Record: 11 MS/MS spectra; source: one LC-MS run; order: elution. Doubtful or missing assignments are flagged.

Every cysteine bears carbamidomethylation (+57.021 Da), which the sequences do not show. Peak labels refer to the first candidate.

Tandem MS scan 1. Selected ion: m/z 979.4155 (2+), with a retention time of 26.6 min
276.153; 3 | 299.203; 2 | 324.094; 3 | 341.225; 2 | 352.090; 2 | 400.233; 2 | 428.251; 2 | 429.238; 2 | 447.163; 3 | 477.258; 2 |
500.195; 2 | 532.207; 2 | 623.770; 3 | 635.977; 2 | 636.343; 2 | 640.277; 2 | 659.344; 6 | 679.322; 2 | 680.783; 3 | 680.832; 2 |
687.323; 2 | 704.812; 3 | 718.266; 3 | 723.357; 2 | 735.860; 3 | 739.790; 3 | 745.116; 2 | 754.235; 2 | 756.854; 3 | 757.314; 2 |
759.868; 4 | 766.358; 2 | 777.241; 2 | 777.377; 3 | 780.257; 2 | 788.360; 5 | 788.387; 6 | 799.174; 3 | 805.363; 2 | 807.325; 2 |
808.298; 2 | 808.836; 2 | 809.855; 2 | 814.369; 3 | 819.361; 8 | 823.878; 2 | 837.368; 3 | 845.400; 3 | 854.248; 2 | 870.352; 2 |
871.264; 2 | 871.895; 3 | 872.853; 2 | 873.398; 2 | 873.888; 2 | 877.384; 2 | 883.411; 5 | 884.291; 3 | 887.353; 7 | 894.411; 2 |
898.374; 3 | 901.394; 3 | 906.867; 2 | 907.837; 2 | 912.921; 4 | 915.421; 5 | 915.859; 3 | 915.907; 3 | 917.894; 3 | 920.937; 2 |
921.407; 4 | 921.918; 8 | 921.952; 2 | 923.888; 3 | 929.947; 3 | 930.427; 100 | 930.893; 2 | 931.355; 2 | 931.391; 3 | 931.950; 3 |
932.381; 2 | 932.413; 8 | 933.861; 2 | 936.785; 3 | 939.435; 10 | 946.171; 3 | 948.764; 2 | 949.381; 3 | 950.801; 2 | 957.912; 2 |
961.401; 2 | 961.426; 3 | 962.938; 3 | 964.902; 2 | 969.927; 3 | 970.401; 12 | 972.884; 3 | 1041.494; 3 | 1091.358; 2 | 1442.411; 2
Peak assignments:
PSS[Phospho] internal	352.090
b5	500.195
y6	659.344
y12-H3PO4 2+	680.832
y14-H3PO4 2+	759.868
y7	788.387
b7	819.361
parent-H3PO4 2+	930.427
parent-H2O 2+	970.401
y10-H3PO4	1041.494
Suggested sequence: [Gln->pyro-Glu]-QTEGTYRPSS[Phospho]EEQVGAR
Confidence: uncertain, 50%
Other possibilities: [Gln->pyro-Glu]-QTEGTYRPS[Phospho]SEEQVGAR - outside chance, 35%

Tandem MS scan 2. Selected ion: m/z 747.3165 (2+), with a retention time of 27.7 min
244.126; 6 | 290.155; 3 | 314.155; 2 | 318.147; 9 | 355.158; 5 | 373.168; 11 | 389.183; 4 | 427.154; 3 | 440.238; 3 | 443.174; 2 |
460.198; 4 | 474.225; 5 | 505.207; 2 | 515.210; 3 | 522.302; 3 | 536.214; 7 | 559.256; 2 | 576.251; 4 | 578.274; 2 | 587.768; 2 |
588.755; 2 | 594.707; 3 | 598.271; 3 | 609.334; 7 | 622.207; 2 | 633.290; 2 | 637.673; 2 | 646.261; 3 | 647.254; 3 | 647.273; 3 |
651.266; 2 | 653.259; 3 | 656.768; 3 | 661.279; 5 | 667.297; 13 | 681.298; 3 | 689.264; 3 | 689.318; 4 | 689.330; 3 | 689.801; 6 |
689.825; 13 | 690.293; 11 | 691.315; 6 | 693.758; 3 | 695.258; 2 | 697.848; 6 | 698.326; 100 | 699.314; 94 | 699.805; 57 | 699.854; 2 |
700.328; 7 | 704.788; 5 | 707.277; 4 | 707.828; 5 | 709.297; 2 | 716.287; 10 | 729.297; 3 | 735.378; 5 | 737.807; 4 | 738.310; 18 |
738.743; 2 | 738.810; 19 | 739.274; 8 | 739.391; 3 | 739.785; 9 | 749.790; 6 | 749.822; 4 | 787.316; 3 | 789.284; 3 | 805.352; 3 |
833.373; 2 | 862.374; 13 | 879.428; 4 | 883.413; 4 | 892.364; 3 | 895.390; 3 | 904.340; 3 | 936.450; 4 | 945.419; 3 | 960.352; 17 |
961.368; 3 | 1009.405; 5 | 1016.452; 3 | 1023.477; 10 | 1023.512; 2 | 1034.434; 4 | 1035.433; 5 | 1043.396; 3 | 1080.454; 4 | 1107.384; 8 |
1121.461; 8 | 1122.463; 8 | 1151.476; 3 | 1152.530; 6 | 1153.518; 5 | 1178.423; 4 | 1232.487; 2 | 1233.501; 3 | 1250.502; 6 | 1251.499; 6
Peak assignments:
b2	244.126
b3-H2O	355.158
b3	373.168
b4-NH3	443.174
b4	460.198
y4	522.302
y5	609.334
b13-H2O 2+	651.266
b7	661.279
y13-NH3 2+	681.298
y13 2+	689.801
parent-H3PO4 2+	698.326
y7-H3PO4	735.378
parent-H2O 2+	738.310
parent-NH3 2+	738.810
b9-H3PO4	787.316
y9-H3PO4	879.428
y10-H3PO4	936.450
y11-H3PO4	1023.477
y10	1034.434
y11	1121.461
y11 iso1	1122.463
y12-H3PO4	1152.530
b12	1232.487
y12-NH3	1233.501
y12	1250.502
y12 iso1	1251.499
Suggested sequence: DKESGGSGS[Phospho]SLFSR
Confidence: probable, 90%

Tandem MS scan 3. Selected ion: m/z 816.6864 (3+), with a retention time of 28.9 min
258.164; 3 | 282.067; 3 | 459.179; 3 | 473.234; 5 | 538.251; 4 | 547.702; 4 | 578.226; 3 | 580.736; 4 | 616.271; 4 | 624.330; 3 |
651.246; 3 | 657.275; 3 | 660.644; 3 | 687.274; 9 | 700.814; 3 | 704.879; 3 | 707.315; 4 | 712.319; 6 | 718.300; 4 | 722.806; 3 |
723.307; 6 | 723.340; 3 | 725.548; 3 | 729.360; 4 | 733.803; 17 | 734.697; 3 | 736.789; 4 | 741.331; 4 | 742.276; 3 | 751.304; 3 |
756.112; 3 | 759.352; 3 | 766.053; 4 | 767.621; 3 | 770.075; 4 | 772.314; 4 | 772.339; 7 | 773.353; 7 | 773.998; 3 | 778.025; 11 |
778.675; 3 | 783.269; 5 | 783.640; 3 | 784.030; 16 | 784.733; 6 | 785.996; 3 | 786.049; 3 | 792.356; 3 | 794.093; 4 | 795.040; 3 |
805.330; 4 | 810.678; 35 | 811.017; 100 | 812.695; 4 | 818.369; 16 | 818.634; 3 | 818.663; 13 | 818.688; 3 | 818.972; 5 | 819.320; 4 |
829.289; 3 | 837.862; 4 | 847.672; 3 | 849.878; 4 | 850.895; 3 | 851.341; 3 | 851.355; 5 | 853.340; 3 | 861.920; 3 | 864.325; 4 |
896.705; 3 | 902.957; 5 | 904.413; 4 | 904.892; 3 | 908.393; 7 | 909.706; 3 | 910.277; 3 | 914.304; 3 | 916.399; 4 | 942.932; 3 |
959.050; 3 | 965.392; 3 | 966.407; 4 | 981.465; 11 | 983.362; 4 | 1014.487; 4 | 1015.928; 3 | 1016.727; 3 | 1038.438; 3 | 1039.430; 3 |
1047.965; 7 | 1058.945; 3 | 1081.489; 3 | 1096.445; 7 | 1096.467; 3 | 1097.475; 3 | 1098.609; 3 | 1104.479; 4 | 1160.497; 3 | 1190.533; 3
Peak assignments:
QNES internal	459.179
y8-H3PO4 2+	473.234
b9 2+	538.251
b5-H2O	616.271
y11 2+	687.274
y5	712.319
b6-H2O	729.360
y12 2+	751.304
y19 3+	773.998
parent-H3PO4 3+	784.030
parent-H2O 3+	810.678
parent-NH3 3+	811.017
y14 2+	851.355
y16-H3PO4 2+	916.399
y16 2+	965.392
y18 2+	1096.445
y19 2+	1160.497
Suggested sequence: QKDFDIAEQNESSDEES[Phospho]LRK
Confidence: uncertain, 50%
Other possibilities: QKDFDIAEQNESS[Phospho]DEESLRK - outside chance, 30%; QKDFDIAEQNES[Phospho]SDEESLRK - outside chance, 10%

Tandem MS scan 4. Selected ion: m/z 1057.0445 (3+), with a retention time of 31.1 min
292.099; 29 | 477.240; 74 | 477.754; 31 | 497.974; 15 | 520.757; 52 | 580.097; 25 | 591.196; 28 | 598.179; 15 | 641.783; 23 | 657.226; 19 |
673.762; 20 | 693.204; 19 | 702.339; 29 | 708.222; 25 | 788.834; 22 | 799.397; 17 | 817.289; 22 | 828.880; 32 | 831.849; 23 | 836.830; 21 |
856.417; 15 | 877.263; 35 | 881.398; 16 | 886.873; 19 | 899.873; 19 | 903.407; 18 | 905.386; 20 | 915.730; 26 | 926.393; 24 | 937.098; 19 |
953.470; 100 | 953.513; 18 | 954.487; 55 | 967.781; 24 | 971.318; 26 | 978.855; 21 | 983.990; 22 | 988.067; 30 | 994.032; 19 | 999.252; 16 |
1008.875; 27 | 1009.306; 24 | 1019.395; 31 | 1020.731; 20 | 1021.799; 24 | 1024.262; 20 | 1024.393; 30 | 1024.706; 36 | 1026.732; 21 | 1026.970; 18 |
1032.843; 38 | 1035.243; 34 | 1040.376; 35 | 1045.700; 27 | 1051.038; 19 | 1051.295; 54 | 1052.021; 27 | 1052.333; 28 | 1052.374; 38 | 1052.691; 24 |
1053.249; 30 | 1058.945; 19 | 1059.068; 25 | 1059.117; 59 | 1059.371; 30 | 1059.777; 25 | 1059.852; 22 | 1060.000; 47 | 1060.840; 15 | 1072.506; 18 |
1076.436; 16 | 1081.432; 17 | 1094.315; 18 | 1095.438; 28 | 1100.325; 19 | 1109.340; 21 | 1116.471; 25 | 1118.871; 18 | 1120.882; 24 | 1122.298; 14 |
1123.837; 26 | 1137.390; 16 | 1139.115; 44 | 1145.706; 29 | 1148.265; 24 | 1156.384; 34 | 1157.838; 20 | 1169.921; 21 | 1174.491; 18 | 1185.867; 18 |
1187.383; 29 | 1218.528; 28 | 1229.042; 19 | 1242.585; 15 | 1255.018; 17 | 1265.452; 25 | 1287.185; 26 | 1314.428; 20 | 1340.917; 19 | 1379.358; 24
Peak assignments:
y10 2+	477.240
y11 2+	520.757
y14-NH3 2+	641.783
b5	693.204
y7	702.339
y8	799.397
y9	856.417
b7-NH3	877.263
y19-NH3 2+	886.873
y10	953.470
y20 2+	978.855
b8	1009.306
b18 2+	1021.799
parent-H3PO4 3+	1024.393
parent-H2O 3+	1051.038
b20-H3PO4 2+	1059.852
b20-NH3 2+	1100.325
b9	1156.384
b22 2+	1185.867
y13	1242.585
Suggested sequence: HCDS[Phospho]INSDFGS[Phospho]ESGGCGDSSPGPSASQGPR
Confidence: outside chance, 30%
Other possibilities: HCDS[Phospho]INSDFGSES[Phospho]GGCGDSSPGPSASQGPR - outside chance, 20%; HCDSINS[Phospho]DFGS[Phospho]ESGGCGDSSPGPSASQGPR - outside chance, 10%; HCDS[Phospho]INSDFGSESGGCGDSS[Phospho]PGPSASQGPR - outside chance, 10%

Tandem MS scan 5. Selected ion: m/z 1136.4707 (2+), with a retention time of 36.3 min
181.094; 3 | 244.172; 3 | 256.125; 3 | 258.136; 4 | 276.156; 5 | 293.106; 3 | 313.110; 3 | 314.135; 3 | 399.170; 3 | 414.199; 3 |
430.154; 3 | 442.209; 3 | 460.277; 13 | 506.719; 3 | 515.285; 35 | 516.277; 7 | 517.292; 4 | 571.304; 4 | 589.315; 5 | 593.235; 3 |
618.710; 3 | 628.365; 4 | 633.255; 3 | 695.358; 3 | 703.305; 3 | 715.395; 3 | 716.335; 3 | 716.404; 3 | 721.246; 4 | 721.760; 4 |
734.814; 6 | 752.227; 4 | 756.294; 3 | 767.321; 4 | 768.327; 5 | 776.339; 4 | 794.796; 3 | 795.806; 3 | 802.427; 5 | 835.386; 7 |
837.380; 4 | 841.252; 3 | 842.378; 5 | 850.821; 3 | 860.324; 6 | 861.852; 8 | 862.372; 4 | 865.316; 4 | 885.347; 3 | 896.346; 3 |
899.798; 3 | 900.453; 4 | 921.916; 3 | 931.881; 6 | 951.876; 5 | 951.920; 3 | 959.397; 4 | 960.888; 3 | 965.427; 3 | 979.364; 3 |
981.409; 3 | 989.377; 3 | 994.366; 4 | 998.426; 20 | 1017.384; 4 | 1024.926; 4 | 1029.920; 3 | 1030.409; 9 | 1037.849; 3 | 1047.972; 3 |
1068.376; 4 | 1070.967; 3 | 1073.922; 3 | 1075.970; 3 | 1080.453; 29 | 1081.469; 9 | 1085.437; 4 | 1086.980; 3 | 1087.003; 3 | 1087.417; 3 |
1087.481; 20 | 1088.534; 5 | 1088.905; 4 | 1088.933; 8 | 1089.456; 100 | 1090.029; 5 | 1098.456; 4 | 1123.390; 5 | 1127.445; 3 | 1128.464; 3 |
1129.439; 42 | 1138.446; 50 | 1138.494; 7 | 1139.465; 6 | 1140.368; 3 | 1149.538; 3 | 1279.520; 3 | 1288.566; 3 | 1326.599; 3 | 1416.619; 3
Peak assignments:
y5	515.285
b11-H2O 2+	618.710
y6	628.365
y7	715.395
b7	752.227
b8-H3PO4	767.321
y8	802.427
b8	865.316
y17-NH3 2+	921.916
y18-NH3 2+	965.427
b9	994.366
parent-H3PO4 2+	1087.481
b10	1123.390
parent-H2O 2+	1127.445
y11	1149.538
Suggested sequence: S[Phospho]ASSHSDIEEMTDSSLPSSPK
Confidence: probable, 85%

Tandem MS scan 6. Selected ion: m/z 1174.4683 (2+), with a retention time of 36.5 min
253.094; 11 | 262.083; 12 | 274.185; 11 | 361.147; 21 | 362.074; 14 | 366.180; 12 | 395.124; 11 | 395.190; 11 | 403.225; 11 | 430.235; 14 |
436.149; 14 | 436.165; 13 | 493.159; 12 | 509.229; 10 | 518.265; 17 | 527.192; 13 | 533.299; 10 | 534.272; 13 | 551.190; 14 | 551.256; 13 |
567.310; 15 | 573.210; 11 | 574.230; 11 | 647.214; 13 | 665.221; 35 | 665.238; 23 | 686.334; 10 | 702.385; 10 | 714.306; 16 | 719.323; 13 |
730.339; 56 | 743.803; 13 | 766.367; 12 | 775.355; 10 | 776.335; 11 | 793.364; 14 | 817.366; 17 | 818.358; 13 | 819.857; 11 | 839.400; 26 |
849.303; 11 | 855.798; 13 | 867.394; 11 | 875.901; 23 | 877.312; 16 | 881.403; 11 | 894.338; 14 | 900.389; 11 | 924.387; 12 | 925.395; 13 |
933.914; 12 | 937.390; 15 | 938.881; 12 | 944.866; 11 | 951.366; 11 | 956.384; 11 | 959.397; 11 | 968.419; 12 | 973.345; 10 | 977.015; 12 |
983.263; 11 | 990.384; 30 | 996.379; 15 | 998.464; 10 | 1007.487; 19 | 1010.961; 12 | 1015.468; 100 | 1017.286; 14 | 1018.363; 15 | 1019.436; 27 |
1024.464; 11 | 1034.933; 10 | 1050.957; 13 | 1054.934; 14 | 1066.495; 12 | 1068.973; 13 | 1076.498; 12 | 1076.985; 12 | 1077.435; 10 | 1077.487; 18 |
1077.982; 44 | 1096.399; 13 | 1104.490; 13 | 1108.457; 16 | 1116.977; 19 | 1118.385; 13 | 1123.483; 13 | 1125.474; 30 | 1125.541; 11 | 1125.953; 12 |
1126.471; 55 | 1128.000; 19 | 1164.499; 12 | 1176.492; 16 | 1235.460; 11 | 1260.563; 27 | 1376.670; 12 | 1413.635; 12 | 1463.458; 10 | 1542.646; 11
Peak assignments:
a2	253.094
y2	274.185
y3	403.225
y4	518.265
b5-H3PO4	551.190
b6-H3PO4	665.221
y6	730.339
y15 2+	793.364
y7	817.366
b8-H3PO4	877.312
y8-H2O	900.389
y17-NH3 2+	925.395
b9-H3PO4	990.384
y9	1015.468
b10-H3PO4	1077.435
parent-H3PO4 2+	1125.474
y12	1260.563
Suggested sequence: S[Phospho]LSNS[Phospho]NPDISGTPTSPDDEVR
Confidence: favoured, 65%
Other possibilities: S[Phospho]LS[Phospho]NSNPDISGTPTSPDDEVR - outside chance, 20%; SLS[Phospho]NS[Phospho]NPDISGTPTSPDDEVR - outside chance, 15%

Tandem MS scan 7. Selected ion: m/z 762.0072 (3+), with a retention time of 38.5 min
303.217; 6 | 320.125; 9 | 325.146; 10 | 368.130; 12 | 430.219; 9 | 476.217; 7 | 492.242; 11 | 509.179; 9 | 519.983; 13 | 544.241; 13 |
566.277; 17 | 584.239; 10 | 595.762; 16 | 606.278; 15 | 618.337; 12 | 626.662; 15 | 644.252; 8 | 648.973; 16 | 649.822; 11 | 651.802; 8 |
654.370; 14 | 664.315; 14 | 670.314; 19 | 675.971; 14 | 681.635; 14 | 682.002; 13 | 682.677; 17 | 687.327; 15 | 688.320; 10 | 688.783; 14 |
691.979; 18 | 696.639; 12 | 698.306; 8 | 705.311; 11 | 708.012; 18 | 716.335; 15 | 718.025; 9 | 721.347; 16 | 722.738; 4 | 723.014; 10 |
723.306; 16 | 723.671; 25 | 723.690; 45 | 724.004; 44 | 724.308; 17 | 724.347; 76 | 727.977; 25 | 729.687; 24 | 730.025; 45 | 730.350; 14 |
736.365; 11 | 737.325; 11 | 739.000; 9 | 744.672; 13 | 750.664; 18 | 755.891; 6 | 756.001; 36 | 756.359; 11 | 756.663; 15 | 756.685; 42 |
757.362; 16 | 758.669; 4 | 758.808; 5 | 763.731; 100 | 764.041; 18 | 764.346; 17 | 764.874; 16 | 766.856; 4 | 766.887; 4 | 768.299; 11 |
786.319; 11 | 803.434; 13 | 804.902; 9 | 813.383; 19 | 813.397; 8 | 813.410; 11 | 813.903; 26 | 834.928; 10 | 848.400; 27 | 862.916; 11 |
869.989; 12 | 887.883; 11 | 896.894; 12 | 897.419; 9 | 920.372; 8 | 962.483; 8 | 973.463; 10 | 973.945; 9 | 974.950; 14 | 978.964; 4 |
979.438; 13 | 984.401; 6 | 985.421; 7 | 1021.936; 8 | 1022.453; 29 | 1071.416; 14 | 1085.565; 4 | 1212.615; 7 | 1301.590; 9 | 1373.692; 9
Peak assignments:
b4	492.242
y5	618.337
y17 3+	681.635
y12 2+	736.365
parent-H2O 3+	756.001
y13-NH3 2+	756.359
y13 2+	764.874
y14 2+	813.397
y15-H2O 2+	887.883
y15 2+	896.894
y17 2+	1021.936
y10	1212.615
Suggested sequence: QISYS[Phospho]PGVCSIEHQQEITK
Confidence: probable, 85%

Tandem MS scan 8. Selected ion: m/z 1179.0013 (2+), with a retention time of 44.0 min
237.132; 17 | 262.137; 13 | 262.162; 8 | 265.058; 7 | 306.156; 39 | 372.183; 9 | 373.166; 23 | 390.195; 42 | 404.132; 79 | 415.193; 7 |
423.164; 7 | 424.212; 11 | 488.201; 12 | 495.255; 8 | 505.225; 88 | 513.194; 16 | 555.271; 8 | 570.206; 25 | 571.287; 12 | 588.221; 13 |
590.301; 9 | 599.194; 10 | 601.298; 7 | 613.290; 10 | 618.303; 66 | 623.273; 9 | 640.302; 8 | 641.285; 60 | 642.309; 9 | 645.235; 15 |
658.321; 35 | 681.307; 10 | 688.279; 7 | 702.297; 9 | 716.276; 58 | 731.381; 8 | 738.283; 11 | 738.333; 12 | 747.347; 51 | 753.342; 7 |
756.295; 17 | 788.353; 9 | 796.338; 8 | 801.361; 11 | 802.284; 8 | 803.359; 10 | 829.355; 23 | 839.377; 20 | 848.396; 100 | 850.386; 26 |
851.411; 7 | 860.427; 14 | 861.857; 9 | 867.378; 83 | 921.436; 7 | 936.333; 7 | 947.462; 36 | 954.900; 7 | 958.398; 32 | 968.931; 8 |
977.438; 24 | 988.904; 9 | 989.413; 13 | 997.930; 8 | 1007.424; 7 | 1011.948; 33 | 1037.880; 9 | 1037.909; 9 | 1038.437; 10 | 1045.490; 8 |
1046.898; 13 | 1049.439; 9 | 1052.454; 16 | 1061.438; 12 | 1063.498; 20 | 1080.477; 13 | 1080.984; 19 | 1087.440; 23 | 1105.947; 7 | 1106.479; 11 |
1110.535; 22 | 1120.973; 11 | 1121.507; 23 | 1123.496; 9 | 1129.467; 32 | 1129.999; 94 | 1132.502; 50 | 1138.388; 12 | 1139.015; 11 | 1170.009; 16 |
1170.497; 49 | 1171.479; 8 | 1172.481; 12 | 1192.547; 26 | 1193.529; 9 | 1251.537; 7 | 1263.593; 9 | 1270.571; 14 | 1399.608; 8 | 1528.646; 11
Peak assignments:
b2	237.132
y2	262.137
S[Phospho]P internal	265.058
b3-H3PO4	306.156
y3-H2O	372.183
y3-NH3	373.166
y3	390.195
b3	404.132
y4-NH3	488.201
y4	505.225
PSGALE internal	555.271
b5-H2O	570.206
b5	588.221
y5	618.303
b6	645.235
a7	688.279
b7	716.276
b8-H3PO4	731.381
y6	747.347
a8	801.361
b8	829.355
y7	848.396
b9-H3PO4	860.427
y8	947.462
b9	958.398
y17-NH3 2+	968.931
y17 2+	977.438
y18-H3PO4 2+	1011.948
y19-H3PO4 2+	1080.477
y19-H3PO4 2+ iso1	1080.984
b10	1087.440
b19 2+	1105.947
y9	1110.535
y19-NH3 2+	1120.973
y19 2+	1129.467
parent-H3PO4 2+	1129.999
parent-H2O 2+	1170.009
parent-NH3 2+	1170.497
y10	1270.571
y11	1399.608
y12	1528.646
Suggested sequence: VHS[Phospho]PSGALEECYVTEIDQDK
Confidence: secure, 99%

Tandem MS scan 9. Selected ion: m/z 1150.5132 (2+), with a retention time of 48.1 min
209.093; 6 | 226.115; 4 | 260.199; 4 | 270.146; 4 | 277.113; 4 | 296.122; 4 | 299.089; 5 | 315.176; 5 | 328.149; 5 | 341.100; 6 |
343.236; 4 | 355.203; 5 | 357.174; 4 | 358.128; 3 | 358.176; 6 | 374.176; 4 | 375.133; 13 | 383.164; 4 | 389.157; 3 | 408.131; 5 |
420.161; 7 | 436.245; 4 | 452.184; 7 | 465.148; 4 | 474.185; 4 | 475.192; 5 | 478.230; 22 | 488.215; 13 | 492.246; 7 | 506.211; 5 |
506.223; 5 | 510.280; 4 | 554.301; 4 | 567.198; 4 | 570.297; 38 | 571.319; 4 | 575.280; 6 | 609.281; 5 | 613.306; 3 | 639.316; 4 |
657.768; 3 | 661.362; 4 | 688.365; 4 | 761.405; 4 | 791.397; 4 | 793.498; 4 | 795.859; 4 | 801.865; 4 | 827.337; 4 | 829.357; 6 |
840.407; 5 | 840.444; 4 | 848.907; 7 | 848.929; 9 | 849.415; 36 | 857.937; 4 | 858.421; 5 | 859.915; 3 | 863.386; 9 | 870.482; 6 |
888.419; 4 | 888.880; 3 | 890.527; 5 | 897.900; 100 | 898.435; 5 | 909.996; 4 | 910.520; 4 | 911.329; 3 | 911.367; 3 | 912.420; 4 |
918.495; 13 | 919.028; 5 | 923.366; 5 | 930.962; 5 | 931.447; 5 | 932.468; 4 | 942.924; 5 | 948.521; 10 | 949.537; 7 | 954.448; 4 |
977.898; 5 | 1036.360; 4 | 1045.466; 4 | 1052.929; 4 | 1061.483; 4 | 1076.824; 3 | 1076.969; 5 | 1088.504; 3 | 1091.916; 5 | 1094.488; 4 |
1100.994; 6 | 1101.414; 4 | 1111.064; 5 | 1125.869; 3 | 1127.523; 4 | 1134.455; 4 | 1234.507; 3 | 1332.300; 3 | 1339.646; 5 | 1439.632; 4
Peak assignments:
y4-H2O	358.176
b4-H2O	375.133
a5	478.230
b5-H2O	488.215
b5	506.223
y6	570.297
y7-H3PO4	639.316
y18-H3PO4 2+	848.907
b8	863.386
y18-H2O 2+	888.880
y18 2+	897.900
y9	911.367
y19 2+	954.448
y15-H3PO4	1339.646
Suggested sequence: SMSSIPPYPASSLASSS[Phospho]PPGSGR
Confidence: favoured, 75%
Other possibilities: SMSSIPPYPASSLAS[Phospho]SSPPGSGR - outside chance, 10%

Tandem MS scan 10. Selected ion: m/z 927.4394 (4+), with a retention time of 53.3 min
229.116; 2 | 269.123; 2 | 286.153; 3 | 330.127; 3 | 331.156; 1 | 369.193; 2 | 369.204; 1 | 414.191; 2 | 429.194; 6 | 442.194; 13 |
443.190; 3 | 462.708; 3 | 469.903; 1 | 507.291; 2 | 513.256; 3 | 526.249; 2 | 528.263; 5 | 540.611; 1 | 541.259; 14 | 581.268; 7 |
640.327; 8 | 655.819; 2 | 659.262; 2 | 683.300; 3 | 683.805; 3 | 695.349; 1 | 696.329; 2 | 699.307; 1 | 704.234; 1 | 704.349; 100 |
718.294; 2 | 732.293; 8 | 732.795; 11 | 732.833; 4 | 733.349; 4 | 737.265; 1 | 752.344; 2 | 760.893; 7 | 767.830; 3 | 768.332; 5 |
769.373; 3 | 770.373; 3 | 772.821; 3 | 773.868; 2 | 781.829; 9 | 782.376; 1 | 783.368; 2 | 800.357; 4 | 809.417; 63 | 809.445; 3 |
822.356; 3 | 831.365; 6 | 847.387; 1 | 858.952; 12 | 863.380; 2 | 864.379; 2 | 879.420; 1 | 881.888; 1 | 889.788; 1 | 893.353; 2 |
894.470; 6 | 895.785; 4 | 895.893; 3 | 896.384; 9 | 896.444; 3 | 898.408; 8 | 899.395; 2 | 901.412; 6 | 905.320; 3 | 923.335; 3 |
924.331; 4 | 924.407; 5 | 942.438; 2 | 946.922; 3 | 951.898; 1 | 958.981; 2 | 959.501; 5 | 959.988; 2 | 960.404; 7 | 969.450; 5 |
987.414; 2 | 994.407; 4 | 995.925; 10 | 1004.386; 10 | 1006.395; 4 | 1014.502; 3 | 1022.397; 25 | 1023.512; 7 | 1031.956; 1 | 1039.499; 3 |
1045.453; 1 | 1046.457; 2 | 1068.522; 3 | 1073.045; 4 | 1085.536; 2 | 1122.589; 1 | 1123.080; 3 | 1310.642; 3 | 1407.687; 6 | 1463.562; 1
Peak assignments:
VE internal	229.116
b2-NH3	269.123
b2	286.153
EEA internal	330.127
y3	369.204
VEEA internal	429.194
PSEQ internal	442.194
b8-H3PO4 2+	462.708
y13 3+	469.903
PPQAL internal	507.291
PSEQV internal	541.259
b5-H3PO4	581.268
PSEQVV internal	640.327
y12 2+	655.819
b11-H2O 2+	659.262
b12-H3PO4 2+	683.300
b12-H3PO4 2+ iso1	683.805
y13-H2O 2+	695.349
y6	699.307
y13 2+	704.349
b12 2+	732.293
b12 2+ iso1	732.795
b13-H3PO4 2+	732.833
y14 2+	760.893
b13-H2O 2+	772.821
b13 2+	781.829
b14-H3PO4 2+	782.376
y7	800.357
y15 2+	809.417
b14-H2O 2+	822.356
b14 2+	831.365
y16 2+	858.952
y17 2+	894.470
y25 3+	895.785
b15 2+	895.893
y8	901.412
b7-H2O	905.320
b7	923.335
b7 iso1	924.331
b8-H3PO4	924.407
b17-H3PO4 2+	946.922
b16-NH3 2+	951.898
y18 2+	958.981
b16 2+	960.404
b17-NH3 2+	987.414
a8	994.407
b17 2+	995.925
b8-H2O	1004.386
y9	1014.502
b8	1022.397
y19 2+	1023.512
b18 2+	1045.453
y10-NH3	1068.522
y20 2+	1073.045
y10	1085.536
y21 2+	1122.589
y12	1310.642
y13	1407.687
b12	1463.562
Suggested sequence: ERPES[Phospho]PM[Oxidation]VPSEQVVEEAVPLPPQALTTSQDGHR
Confidence: secure, 99%

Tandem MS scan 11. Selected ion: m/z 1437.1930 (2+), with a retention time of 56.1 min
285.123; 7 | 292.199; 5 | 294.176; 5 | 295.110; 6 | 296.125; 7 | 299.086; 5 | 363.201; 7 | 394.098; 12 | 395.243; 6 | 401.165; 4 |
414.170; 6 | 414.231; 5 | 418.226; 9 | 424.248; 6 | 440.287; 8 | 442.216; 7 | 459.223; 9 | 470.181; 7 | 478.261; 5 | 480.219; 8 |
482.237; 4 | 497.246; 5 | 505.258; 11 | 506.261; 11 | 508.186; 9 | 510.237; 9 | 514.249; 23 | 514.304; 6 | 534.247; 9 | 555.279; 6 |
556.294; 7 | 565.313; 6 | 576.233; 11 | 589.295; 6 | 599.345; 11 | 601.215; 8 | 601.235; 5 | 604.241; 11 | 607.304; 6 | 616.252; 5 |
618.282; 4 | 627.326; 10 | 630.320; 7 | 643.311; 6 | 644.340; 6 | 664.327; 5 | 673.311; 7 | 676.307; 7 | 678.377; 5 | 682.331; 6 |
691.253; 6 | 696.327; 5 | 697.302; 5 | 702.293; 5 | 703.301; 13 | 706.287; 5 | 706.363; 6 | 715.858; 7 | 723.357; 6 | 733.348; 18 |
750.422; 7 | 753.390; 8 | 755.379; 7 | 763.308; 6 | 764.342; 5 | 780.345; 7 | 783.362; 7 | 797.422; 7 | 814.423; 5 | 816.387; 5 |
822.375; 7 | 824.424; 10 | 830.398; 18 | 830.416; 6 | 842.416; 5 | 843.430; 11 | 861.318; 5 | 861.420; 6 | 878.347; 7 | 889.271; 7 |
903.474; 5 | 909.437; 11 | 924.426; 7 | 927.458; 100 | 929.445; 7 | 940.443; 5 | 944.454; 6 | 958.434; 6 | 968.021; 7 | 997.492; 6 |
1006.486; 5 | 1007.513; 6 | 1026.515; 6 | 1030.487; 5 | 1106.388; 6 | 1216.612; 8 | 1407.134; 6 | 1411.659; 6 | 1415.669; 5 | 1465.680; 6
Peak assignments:
VPP internal	294.176
PES[Phospho] internal	394.098
b4	401.165
y4	418.226
y5	505.258
PPPMS internal	510.237
b5	514.249
y6-H2O	618.282
b6	627.326
PES[Phospho]PIV internal	703.301
y7	733.348
b7	755.379
a8	814.423
b8-H2O	824.424
y8	830.416
b8	842.416
y9-H2O	909.437
y9	927.458
y10	1026.515
b10	1030.487
Suggested sequence: EAEALLQSMGLTPES[Phospho]PIVPPPMSPSSK
Confidence: uncertain, 55%
Other possibilities: EAEALLQSMGLT[Phospho]PESPIVPPPMSPSSK - outside chance, 35%

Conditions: The sample was taken from Homo sapiens. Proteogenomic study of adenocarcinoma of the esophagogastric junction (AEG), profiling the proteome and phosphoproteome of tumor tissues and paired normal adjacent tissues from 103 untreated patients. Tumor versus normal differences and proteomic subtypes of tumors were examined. Cleaved with trypsin. Instrument for these spectra: autoflex.